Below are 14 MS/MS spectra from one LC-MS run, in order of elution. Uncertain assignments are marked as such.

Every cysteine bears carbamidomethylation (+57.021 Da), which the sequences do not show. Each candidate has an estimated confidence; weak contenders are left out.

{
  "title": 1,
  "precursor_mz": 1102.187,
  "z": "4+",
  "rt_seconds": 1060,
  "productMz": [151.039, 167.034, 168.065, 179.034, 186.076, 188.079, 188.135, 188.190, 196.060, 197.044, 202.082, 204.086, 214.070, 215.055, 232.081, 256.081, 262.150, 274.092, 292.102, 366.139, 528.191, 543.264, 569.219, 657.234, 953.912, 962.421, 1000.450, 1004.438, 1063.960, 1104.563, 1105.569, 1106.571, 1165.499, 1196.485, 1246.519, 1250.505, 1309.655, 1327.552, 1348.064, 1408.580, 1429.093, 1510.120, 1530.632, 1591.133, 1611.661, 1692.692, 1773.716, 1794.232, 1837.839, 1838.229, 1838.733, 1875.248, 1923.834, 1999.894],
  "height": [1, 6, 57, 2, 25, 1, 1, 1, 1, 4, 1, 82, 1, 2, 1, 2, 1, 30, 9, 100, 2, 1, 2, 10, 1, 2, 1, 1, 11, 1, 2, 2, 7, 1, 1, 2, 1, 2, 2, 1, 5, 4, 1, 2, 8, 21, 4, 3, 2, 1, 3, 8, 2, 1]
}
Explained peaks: 168.065 HexNAc-2H2O; 186.076 HexNAc-H2O; 202.082 b2; 204.086 HexNAc; 262.150 y2; 274.092 NeuAc-H2O; 292.102 NeuAc; 366.139 HexHexNAc; 528.191 Hex2HexNAc; 543.264 y5; 657.234 HexHexNAcNeuAc; 962.421 Y0 2+; 1000.450 y10; 1063.960 Y1 2+; 1165.499 Y2 2+; 1246.519 Y3 2+; 1327.552 Y4 2+; 1408.580 Y5 2+; 1923.834 Y0
Candidate: NSGLYTCQAN[Glycan:HexNAc6Hex6NeuAc1]NSASGHSR (prob. 90%)
Mods: an N-glycan of composition HexNAc6Hex6NeuAc1 on N10 | Monoisotopic mass: 4404.7175 Da | Intensity explained: 77%

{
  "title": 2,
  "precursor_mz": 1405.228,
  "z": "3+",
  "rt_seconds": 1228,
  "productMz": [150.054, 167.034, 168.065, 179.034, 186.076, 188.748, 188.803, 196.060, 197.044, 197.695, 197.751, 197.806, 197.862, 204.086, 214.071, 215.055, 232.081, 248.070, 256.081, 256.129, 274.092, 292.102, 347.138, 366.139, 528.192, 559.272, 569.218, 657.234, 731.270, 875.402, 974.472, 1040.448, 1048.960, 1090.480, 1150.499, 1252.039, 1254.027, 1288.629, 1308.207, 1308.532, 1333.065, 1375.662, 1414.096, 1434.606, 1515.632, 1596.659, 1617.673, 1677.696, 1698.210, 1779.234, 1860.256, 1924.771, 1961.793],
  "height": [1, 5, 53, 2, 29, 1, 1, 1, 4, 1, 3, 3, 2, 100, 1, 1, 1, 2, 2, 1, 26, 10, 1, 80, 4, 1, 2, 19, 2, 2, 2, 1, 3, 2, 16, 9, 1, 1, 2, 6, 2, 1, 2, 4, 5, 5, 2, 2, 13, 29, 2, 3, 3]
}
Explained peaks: 168.065 HexNAc-2H2O; 186.076 HexNAc-H2O; 204.086 HexNAc; 248.070 b2; 274.092 NeuAc-H2O; 292.102 NeuAc; 347.138 b3; 366.139 HexHexNAc; 528.192 Hex2HexNAc; 559.272 y5; 657.234 HexHexNAcNeuAc; 875.402 y7; 974.472 y8; 1048.960 Y0 2+; 1150.499 Y1 2+; 1252.039 Y2 2+; 1288.629 y11; 1333.065 Y3 2+; 1375.662 y12; 1414.096 Y4 2+
Candidate: SCVCTN[Glycan:HexNAc5Hex5NeuAc1]SSQVVCRPEEGK (prob. 90%)
Mods: an N-glycan of composition HexNAc5Hex5NeuAc1 on N6 | Monoisotopic mass: 4212.6649 Da | Intensity explained: 76%

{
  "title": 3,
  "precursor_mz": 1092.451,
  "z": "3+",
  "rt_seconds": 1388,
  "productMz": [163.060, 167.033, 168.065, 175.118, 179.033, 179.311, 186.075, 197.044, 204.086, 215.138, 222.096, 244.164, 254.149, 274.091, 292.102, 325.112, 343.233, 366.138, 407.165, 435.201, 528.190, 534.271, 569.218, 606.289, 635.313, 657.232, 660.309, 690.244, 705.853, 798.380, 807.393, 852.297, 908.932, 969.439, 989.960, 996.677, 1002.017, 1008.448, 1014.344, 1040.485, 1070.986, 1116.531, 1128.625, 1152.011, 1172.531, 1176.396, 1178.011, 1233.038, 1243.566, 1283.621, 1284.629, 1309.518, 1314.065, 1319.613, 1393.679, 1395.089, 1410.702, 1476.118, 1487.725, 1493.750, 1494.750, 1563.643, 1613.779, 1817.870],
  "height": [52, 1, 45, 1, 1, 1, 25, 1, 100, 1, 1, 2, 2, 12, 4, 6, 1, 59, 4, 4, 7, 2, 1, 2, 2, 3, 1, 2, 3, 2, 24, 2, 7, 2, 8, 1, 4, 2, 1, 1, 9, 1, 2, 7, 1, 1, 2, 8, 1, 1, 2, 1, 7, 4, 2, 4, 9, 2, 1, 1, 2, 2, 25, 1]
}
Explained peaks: 168.065 HexNAc-2H2O; 186.075 HexNAc-H2O; 204.086 HexNAc; 215.138 b2; 244.164 a3; 254.149 b3-H2O; 366.138 HexHexNAc; 435.201 y3; 528.190 Hex2HexNAc; 534.271 y4; 606.289 Y2 3+; 635.313 y5; 660.309 Y3 3+; 705.853 Y0 2+; 798.380 y6; 807.393 Y1 2+; 908.932 Y2 2+; 969.439 y8; 989.960 Y3 2+; 1040.485 y9; 1070.986 Y4 2+; 1152.011 Y5 2+; 1410.702 Y0; 1613.779 Y1
Candidate: LTGVAGNYTVCQK, glycosylated (about 1865 Da of glycan, composition uncertain) (prob. 90%)

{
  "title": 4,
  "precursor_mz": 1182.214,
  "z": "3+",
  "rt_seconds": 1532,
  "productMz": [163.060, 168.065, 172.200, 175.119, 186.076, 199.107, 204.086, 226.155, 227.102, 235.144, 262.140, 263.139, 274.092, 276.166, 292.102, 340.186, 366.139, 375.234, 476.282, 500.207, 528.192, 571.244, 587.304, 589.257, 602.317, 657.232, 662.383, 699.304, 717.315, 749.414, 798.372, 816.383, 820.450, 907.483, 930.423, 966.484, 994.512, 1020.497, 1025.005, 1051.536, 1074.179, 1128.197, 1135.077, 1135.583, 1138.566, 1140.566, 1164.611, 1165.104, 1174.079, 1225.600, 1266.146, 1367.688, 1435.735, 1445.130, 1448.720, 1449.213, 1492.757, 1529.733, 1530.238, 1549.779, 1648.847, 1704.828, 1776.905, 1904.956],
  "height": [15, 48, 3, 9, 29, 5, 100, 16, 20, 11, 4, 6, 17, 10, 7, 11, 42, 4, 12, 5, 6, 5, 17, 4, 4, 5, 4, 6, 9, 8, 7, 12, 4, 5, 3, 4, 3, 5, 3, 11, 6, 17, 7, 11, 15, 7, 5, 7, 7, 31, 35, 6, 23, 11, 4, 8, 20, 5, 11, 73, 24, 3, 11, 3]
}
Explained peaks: 168.065 HexNAc-2H2O; 186.076 HexNAc-H2O; 204.086 HexNAc; 235.144 a2; 262.140 y2; 263.139 b2; 340.186 int. PEL; 366.139 HexHexNAc; 528.192 Hex2HexNAc; 587.304 y5; 602.317 b5; 662.383 int. PELPKP; 907.483 b8-NH3; 994.512 b9-NH3; 1074.179 Y5 3+; 1164.611 Y0 2+; 1165.104 Y0 2+ iso1; 1266.146 Y1 2+; 1367.688 Y2 2+; 1448.720 Y3 2+; 1449.213 Y3 2+ iso1; 1529.733 Y4 2+; 1530.238 Y4 2+ iso1
Candidate: VYPELPKPSISSNNSKPVEDK, glycosylated (about 1216 Da of glycan, composition uncertain) (prob. 90%)

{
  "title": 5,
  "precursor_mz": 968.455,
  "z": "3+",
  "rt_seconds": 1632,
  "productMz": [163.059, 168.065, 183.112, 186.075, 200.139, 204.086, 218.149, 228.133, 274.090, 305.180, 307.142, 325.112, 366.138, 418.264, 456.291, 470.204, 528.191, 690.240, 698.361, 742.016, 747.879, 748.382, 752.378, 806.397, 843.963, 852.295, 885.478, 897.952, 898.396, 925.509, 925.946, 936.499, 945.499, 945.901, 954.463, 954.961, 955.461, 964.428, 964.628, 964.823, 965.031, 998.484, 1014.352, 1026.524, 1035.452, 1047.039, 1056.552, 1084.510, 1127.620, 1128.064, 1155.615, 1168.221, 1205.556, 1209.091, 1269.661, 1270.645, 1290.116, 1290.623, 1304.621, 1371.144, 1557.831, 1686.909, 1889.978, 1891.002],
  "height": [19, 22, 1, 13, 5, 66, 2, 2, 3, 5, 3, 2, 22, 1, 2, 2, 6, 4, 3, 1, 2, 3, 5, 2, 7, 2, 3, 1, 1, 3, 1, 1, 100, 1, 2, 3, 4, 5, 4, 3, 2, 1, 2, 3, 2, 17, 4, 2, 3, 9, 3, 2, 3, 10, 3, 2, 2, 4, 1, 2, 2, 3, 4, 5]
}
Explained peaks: 168.065 HexNAc-2H2O; 183.112 b2-H2O; 186.075 HexNAc-H2O; 200.139 y2-H2O; 204.086 HexNAc; 218.149 y2; 228.133 int. NI; 305.180 y3; 366.138 HexHexNAc; 418.264 y4; 456.291 b4; 528.191 Hex2HexNAc; 698.361 Y2 3+; 752.378 Y3 3+; 806.397 Y4 3+; 843.963 Y0 2+; 925.509 b9; 945.499 Y1 2+; 1047.039 Y2 2+; 1056.552 b10; 1127.620 a11; 1128.064 Y3 2+; 1155.615 b11; 1209.091 Y4 2+; 1269.661 b12; 1290.116 Y5 2+; 1290.623 Y5 2+ iso1; 1686.909 Y0; 1889.978 Y1
Candidate: VTVRPGESVMVN[Glycan:HexNAc2Hex5]ISAK (prob. 90%)
Mods: an N-glycan of composition HexNAc2Hex5 on N12 | Monoisotopic mass: 2902.3363 Da | Intensity explained: 77%

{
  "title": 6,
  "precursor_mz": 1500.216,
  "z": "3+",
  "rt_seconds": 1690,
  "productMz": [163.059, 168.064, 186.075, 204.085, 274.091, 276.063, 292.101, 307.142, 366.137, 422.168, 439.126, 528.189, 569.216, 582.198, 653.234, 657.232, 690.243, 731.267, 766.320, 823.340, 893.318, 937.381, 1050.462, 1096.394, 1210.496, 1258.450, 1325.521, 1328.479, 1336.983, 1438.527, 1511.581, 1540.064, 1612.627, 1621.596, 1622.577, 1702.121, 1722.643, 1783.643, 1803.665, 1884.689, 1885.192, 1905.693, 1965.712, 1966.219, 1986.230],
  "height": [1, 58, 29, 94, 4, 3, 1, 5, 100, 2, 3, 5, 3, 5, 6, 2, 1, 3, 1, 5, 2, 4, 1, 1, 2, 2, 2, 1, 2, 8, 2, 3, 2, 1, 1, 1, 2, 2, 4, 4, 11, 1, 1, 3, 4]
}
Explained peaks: 168.064 HexNAc-2H2O; 186.075 HexNAc-H2O; 204.085 HexNAc; 276.063 b2; 307.142 y2; 366.137 HexHexNAc; 422.168 y3; 439.126 b3; 528.189 Hex2HexNAc; 582.198 y4; 653.234 y5; 766.320 y6; 823.340 y7; 937.381 y8; 1050.462 y9; 1210.496 y10; 1325.521 y11; 1336.983 Y0 2+; 1438.527 Y1 2+; 1511.581 y13; 1540.064 Y2 2+; 1612.627 y14; 1702.121 Y4 2+
Candidate: CDYYGCNQTADDCLNGLACDCK, glycosylated (about 1826 Da of glycan, composition uncertain) (prob. 90%)

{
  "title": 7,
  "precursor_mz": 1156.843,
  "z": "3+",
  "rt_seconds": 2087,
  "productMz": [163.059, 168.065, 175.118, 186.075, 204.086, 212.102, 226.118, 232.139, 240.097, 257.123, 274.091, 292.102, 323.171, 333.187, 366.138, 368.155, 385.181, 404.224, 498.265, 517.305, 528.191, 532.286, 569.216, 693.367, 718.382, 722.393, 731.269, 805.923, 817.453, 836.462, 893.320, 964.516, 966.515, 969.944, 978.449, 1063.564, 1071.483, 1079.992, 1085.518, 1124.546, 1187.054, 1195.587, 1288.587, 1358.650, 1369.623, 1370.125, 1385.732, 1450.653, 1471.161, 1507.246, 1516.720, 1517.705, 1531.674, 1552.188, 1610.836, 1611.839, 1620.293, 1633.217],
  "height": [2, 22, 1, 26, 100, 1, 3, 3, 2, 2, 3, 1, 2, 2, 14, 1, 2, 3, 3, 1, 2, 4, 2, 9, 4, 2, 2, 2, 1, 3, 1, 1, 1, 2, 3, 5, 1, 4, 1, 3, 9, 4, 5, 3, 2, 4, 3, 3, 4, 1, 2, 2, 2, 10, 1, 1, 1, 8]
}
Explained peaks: 168.065 HexNAc-2H2O; 175.118 y1; 186.075 HexNAc-H2O; 204.086 HexNAc; 212.102 int. PN; 232.139 y2; 333.187 y3; 366.138 HexHexNAc; 404.224 y4; 517.305 y5; 528.191 Hex2HexNAc; 718.382 y7; 817.453 y8; 964.516 y9; 969.944 y18-NH3 2+; 978.449 y18 2+; 1085.518 Y0 2+; 1124.546 y10; 1187.054 Y1 2+; 1195.587 y11; 1288.587 Y2 2+; 1358.650 y12; 1369.623 Y3 2+; 1370.125 Y3 2+ iso1; 1450.653 Y4 2+; 1516.720 y14; 1531.674 Y5 2+
Candidate: ITPNNNGTYACFVSNLATGR, glycosylated (about 1298 Da of glycan, composition uncertain) (prob. 90%)

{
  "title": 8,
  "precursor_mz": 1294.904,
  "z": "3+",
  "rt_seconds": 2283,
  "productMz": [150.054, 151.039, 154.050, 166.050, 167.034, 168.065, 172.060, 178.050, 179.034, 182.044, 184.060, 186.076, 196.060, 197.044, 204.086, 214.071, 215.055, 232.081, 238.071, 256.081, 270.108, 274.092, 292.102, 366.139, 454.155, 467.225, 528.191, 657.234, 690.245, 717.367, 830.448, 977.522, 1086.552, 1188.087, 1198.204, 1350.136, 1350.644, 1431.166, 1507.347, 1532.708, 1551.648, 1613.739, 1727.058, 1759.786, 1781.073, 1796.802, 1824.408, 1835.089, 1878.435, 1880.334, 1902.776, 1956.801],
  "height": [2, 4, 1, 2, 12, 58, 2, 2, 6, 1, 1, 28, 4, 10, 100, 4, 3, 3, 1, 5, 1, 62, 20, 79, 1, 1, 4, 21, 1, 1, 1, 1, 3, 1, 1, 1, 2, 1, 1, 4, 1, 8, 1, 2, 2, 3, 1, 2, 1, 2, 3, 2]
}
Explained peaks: 168.065 HexNAc-2H2O; 186.076 HexNAc-H2O; 204.086 HexNAc; 274.092 NeuAc-H2O; 292.102 NeuAc; 366.139 HexHexNAc; 467.225 b4; 528.191 Hex2HexNAc; 657.234 HexHexNAcNeuAc; 717.367 b6; 830.448 b7; 977.522 b8; 1086.552 Y1 2+; 1188.087 Y2 2+; 1350.136 Y4 2+; 1350.644 Y4 2+ iso1; 1431.166 Y5 2+
Candidate: TIHDLHLFIENIDFN[Glycan:HexNAc4Hex5NeuAc1]K (prob. 90%)
Mods: an N-glycan of composition HexNAc4Hex5NeuAc1 on N15 | Monoisotopic mass: 3881.6875 Da | Intensity explained: 79%

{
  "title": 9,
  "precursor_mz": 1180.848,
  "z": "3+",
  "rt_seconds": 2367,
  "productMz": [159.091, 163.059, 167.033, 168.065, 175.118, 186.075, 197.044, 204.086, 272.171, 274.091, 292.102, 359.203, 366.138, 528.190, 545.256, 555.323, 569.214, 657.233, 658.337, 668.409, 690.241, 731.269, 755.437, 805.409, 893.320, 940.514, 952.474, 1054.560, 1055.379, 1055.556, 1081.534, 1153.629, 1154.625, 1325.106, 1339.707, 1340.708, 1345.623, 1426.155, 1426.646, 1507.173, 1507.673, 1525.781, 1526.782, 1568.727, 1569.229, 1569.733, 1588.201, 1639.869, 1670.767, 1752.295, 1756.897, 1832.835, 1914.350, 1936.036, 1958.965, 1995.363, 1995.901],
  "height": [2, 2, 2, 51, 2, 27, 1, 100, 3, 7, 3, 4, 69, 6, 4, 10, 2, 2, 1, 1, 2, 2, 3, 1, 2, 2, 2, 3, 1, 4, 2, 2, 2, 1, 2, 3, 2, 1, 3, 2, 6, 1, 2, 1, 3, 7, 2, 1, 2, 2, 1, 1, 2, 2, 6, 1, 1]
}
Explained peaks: none made
Candidate: no reliable match

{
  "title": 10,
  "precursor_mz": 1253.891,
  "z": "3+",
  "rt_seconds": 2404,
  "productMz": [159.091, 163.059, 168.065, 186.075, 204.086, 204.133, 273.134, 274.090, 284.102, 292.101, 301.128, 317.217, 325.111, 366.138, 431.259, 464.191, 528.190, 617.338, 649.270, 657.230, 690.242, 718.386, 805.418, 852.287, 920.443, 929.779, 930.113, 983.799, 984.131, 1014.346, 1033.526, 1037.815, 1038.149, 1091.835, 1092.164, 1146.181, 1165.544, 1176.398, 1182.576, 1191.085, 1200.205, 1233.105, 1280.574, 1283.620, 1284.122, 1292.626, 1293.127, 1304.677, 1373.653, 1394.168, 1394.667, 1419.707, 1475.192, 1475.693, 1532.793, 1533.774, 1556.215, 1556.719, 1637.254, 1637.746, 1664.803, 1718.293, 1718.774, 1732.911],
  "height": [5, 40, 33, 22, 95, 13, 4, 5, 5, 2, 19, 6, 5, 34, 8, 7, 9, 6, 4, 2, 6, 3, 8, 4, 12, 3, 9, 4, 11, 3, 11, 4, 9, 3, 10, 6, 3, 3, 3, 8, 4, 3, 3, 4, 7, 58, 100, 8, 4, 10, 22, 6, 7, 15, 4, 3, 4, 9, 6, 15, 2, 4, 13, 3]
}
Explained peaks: 159.091 imm. W; 168.065 HexNAc-2H2O; 186.075 HexNAc-H2O; 204.086 HexNAc; 204.133 y2; 273.134 a2; 301.128 b2; 317.217 y3; 366.138 HexHexNAc; 431.259 y4; 464.191 b3; 528.190 Hex2HexNAc; 617.338 y5; 649.270 b5; 718.386 y6; 805.418 y7; 920.443 y8; 929.779 Y2 3+; 930.113 Y2 3+ iso1; 983.799 Y3 3+; 984.131 Y3 3+ iso1; 1033.526 y9; 1037.815 Y4 3+; 1038.149 Y4 3+ iso1; 1091.835 Y5 3+; 1092.164 Y5 3+ iso1; 1191.085 Y0 2+; 1292.626 Y1 2+; 1293.127 Y1 2+ iso1; 1304.677 y12; 1394.168 Y2 2+; 1394.667 Y2 2+ iso1; 1419.707 y13; 1475.192 Y3 2+; 1475.693 Y3 2+ iso1; 1532.793 y14; 1556.215 Y4 2+; 1556.719 Y4 2+ iso1; 1637.254 Y5 2+; 1637.746 Y5 2+ iso1; 1732.911 y16
Candidate: YHYNASLLDGTLLDSTWNLGK plus an N-glycan near 1378 Da; its composition is open (prob. 90%)

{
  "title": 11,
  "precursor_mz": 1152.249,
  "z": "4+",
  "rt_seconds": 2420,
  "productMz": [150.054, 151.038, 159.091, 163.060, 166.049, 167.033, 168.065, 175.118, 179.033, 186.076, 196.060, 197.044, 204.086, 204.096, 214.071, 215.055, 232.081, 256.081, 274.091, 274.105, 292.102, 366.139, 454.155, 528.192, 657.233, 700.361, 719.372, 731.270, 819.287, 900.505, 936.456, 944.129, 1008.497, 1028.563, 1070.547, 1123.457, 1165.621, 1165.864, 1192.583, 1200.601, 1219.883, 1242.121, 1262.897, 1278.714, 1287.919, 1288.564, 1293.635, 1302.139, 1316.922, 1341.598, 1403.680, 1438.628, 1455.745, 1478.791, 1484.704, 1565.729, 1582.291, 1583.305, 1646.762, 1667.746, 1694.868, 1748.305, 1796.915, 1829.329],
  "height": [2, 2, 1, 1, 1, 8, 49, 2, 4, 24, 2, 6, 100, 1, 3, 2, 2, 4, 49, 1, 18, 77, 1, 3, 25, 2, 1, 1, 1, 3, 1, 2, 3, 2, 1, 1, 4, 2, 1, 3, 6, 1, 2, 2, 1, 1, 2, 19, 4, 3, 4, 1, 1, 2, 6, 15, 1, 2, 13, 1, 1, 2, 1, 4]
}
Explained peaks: 168.065 HexNAc-2H2O; 175.118 y1; 186.076 HexNAc-H2O; 204.086 HexNAc; 274.091 NeuAc-H2O; 292.102 NeuAc; 366.139 HexHexNAc; 528.192 Hex2HexNAc; 657.233 HexHexNAcNeuAc; 900.505 y7; 1028.563 y8; 1165.621 y9; 1200.601 Y0 2+; 1278.714 y10; 1302.139 Y1 2+; 1403.680 Y2 2+; 1478.791 y12; 1484.704 Y3 2+; 1565.729 Y4 2+; 1646.762 Y5 2+; 1694.868 y14
Candidate: FN[Glycan:HexNAc4Hex5NeuAc2]LTETSEAEIHQSFQHLLR picked at isotope +1 (prob. 90%)
Mods: an N-glycan of composition HexNAc4Hex5NeuAc2 on N2 | Monoisotopic mass: 4603.9594 Da | Intensity explained: 82%

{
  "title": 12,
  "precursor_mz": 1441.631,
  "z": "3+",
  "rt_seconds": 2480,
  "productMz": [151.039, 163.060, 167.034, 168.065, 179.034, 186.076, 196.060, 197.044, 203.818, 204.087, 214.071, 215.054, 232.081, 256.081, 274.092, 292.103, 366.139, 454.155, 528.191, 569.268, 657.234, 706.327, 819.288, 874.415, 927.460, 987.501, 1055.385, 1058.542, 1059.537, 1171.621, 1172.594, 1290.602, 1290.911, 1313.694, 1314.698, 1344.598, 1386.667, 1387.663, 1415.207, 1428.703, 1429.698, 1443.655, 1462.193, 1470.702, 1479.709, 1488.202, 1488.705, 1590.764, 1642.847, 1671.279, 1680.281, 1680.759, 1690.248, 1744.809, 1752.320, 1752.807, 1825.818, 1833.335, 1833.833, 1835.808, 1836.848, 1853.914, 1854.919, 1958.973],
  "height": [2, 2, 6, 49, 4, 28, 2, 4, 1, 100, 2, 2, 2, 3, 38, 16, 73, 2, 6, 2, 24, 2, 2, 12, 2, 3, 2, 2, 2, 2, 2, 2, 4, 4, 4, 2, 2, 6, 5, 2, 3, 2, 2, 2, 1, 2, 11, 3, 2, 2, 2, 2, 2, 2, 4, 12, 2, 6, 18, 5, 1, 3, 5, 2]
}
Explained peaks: 168.065 HexNAc-2H2O; 186.076 HexNAc-H2O; 204.087 HexNAc; 274.092 NeuAc-H2O; 292.103 NeuAc; 366.139 HexHexNAc; 528.191 Hex2HexNAc; 569.268 y5; 657.234 HexHexNAcNeuAc; 706.327 y6; 874.415 y8; 927.460 y18 2+; 987.501 y9; 1058.542 y10; 1059.537 y10 iso1; 1171.621 y11; 1290.602 b26-H2O 2+; 1313.694 y13; 1314.698 y13 iso1; 1344.598 b13; 1386.667 Y0 2+; 1488.202 Y1 2+; 1488.705 Y1 2+ iso1; 1853.914 y18; 1854.919 y18 iso1
Candidate: N[Glycan:HexNAc3Hex4NeuAc1]ISDGFDGIPDNVDAALALPAHSYSGR picked at isotope +2 (prob. 90%)
Mods: an N-glycan of composition HexNAc3Hex4NeuAc1 on N1 | Monoisotopic mass: 4319.8599 Da | Intensity explained: 75%

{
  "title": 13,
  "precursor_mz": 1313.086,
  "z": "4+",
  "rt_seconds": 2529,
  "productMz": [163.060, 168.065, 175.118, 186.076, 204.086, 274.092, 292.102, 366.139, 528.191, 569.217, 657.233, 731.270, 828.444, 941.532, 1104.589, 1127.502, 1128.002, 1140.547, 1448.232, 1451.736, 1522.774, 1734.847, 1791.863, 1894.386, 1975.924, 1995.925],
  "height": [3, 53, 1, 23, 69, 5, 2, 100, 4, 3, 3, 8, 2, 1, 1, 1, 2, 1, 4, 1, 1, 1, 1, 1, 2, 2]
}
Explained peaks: none made
Candidate: none found

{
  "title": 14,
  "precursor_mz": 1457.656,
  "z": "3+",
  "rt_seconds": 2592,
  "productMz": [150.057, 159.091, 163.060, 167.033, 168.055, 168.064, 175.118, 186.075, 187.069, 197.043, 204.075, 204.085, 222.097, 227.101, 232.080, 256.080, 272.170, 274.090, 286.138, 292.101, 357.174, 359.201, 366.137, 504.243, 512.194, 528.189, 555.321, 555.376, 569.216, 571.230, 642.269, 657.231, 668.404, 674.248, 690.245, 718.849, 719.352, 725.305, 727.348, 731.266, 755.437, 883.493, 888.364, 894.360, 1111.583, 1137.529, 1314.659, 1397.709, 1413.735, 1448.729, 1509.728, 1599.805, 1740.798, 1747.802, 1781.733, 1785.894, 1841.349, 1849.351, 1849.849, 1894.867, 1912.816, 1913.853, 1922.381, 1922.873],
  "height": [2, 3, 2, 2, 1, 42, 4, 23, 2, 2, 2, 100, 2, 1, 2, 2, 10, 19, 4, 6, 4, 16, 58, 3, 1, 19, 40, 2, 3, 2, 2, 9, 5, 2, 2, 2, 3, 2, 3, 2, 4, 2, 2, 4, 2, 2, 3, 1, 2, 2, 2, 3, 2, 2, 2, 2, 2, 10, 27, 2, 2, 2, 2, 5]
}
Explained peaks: 159.091 imm. W; 168.064 HexNAc-2H2O; 175.118 y1; 186.075 HexNAc-H2O; 187.069 b2; 204.085 HexNAc; 227.101 int. EP; 272.170 y2; 286.138 b3; 357.174 b4; 359.201 y3; 366.137 HexHexNAc; 504.243 b5; 512.194 HexHexNAcFuc; 528.189 Hex2HexNAc; 555.321 y5; 571.230 int. PETQD; 642.269 int. PETQDA; 668.404 y6; 755.437 y7; 883.493 y8; 894.360 b8; 1111.583 y10; 1747.802 Y0 2+; 1781.733 b16-H2O; 1849.351 Y1 2+; 1849.849 Y1 2+ iso1; 1912.816 b17; 1922.381 Y1+Fuc 2+; 1922.873 Y1+Fuc 2+ iso1
Candidate: DAVAFTCEPETQDATYLWWVNNQSLPVSPR carrying about 876 Da of N-glycan of unsettled composition (prob. 90%)

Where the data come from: Tissue samples come in paired C and N pieces from nine donors (G2–G10), possibly cancer and adjacent normal tissue. Plasma and RB samples were processed in triplicate with additional pretreatment variants (SMSC, RPR). Digestion protease: trypsin. Fragmentation = HCD.